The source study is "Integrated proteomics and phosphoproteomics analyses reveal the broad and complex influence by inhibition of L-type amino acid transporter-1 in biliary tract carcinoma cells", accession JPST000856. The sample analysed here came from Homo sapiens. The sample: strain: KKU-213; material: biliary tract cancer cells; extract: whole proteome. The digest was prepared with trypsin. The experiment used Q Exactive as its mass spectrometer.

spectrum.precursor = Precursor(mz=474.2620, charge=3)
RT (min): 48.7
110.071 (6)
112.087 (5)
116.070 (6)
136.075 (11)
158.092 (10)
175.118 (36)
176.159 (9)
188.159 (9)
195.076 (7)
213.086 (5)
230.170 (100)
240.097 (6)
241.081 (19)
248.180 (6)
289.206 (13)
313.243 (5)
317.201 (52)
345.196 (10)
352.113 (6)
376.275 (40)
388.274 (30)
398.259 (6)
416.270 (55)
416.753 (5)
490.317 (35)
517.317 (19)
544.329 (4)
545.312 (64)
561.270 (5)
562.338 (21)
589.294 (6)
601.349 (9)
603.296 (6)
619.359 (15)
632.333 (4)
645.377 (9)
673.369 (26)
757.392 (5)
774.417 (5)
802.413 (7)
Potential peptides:
- (+229.16)-SVEQEENK(+229.16) (0.99)
PTMs: a TMT 6/10/11-plex tag on the N-terminus and a TMT 6/10/11-plex tag on K8
Chemical formula: C54[13C]8H103N13[15N]2O22
Theoretical neutral mass: 1419.7611 Da
Error: +2.1 ppm
Bonds covered: 7 of 7
Protein match: Kinectin (KTN1, Q86UP2)
Residues: 1156-1163
Neutral mass: 1419.764 Da
Residues whose order the peaks leave open: none
Peak identities: intact tag 230.170, a1 289.206, b1 317.201, y1 376.275, a2 388.274, b2-18 398.259, b2 416.270, y2 490.317, a3 517.317, b3 545.312, y3-18 601.349, y3 619.359, a4 645.377, b4 673.369, a5 774.417, b5 802.413